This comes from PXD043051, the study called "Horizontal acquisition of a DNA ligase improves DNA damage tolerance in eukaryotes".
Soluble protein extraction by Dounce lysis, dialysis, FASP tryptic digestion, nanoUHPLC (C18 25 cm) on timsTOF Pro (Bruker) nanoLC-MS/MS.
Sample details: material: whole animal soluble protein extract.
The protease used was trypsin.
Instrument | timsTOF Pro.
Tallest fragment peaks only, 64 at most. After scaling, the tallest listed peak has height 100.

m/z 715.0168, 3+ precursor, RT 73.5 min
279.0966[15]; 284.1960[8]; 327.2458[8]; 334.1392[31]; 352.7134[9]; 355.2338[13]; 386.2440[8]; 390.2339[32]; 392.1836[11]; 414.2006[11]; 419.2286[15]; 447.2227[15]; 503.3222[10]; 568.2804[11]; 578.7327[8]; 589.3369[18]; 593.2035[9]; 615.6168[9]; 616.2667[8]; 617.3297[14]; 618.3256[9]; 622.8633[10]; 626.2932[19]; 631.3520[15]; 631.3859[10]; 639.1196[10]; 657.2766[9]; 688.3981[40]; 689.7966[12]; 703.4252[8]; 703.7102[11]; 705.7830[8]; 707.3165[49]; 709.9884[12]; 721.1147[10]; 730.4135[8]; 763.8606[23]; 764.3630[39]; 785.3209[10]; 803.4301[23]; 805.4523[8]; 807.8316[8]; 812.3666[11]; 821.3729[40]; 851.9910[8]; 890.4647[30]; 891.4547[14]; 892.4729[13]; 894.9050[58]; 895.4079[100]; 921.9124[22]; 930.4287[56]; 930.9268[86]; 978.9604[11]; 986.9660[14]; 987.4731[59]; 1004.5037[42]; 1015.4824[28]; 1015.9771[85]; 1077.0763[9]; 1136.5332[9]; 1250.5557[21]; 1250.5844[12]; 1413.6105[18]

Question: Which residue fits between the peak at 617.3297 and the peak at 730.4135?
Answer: Gap 113.0838: leucine or isoleucine (L/I), residue mass 113.0841.

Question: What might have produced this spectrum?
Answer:
  LGLAFDIYDMNSN[Deamidated]GQIDKK (confidence 0.99)

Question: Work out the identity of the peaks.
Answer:
279.0966  YD internal
284.1960  b3
334.1392  AFD internal
355.2338  b4
390.2339  y3
392.1836  DIY internal
414.2006  N[Deamidated]GQI internal
447.2227  LAFD internal
503.3222  y4
568.2804  y10(2+)
589.3369  a6
617.3297  b6
631.3859  y5
688.3981  y6
707.3165  y12(2+)
730.4135  b7
763.8606  y13(2+)
764.3630  y13(2+) isotope
803.4301  y7
812.3666  y14-H2O(2+)
821.3729  y14(2+)
890.4647  y8
894.9050  y15(2+)
895.4079  y15(2+) isotope
921.9124  y16-NH3(2+)
930.4287  y16(2+)
930.9268  y16(2+) isotope
986.9660  y17(2+)
987.4731  y9-NH3
1004.5037  y9
1015.4824  y18(2+)
1250.5557  y11
1413.6105  y12

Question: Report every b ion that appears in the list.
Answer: b3, b4, b6 and b7.